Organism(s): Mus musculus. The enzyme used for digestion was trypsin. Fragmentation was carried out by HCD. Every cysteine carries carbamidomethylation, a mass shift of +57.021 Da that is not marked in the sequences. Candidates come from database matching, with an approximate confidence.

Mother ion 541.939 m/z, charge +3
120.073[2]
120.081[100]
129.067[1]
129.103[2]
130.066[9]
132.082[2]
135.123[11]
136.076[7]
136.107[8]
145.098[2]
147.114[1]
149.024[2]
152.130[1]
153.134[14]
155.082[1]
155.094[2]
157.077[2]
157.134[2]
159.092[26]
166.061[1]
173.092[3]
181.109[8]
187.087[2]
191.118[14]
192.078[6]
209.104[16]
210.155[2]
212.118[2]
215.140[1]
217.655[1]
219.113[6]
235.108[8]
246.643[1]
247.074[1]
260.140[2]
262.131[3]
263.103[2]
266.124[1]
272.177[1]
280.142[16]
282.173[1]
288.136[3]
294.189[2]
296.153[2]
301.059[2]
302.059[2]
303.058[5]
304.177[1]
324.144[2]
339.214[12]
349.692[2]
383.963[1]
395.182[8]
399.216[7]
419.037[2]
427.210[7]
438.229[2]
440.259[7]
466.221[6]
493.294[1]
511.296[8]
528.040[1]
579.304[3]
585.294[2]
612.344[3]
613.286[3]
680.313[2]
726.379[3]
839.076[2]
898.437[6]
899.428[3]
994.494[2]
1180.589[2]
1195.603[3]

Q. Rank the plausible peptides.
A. FAAHWLGDNTATWK(+6)
Reliability: 0.99

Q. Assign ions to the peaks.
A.
120.081: imm F
135.123: y1-H2O
136.107: y1-NH3
145.098: int(TA-CO)
153.134: y1
155.082: int(TA-H2O)
159.092: imm W
173.092: int(TA)
181.109: int(AH-CO)
191.118: a2
209.104: int(AH)
212.118: y3-NH3++
219.113: b2
260.140: int(TW-CO)
280.142: int(AAH)
288.136: int(TW)
296.153: int(HW-CO)
324.144: int(HW)
339.214: y2
395.182: int(AHW)
399.216: a4
427.210: b4
440.259: y3
466.221: int(AAHW)
493.294: y4-H2O
511.296: y4
585.294: a5
612.344: y5
613.286: b5
726.379: b6
898.437: b8
994.494: y9-NH3
1180.589: y10-NH3